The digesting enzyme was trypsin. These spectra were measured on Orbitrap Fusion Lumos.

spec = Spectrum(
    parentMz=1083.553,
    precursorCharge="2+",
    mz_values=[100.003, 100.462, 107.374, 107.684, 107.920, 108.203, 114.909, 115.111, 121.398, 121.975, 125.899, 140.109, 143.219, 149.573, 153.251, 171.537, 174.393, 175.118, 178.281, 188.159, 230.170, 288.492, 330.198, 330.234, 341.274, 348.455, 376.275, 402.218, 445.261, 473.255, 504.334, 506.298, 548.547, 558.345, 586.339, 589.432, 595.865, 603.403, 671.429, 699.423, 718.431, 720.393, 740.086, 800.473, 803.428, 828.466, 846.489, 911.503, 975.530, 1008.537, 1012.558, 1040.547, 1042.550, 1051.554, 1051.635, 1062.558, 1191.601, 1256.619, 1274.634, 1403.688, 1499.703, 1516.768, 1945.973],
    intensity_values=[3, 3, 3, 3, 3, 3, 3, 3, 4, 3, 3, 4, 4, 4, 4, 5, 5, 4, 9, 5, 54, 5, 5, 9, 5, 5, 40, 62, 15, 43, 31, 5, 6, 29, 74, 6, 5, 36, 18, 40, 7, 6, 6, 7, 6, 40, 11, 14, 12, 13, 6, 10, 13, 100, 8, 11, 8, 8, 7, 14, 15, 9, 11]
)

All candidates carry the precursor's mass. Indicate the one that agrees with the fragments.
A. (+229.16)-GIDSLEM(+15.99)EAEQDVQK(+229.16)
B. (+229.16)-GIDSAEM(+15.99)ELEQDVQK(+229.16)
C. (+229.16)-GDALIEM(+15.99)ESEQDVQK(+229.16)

The answer is C, (+229.16)-GDALIEM(+15.99)ESEQDVQK(+229.16).

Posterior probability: 0.99
Peaks accounted for:
* 230.170 = whole tag
* 376.275 = y_1
* 402.218 = b_2
* 445.261 = a_3
* 473.255 = b_3
* 504.334 = y_2
* 558.345 = a_4
* 586.339 = b_4
* 603.403 = y_3
* 671.429 = a_5
* 699.423 = b_5
* 718.431 = y_4
* 800.473 = a_6
* 828.466 = b_6
* 846.489 = y_5
* 911.503 = b_7-CH4SO
* 975.530 = y_6
* 1040.547 = b_8-CH4SO
* 1051.554 = precursor-CH4SO++
* 1062.558 = y_7
* 1191.601 = y_8
* 1256.619 = b_10-CH4SO
* 1274.634 = y_9-CH4SO
* 1403.688 = y_10-CH4SO
* 1499.703 = b_12-CH4SO
* 1516.768 = y_11-CH4SO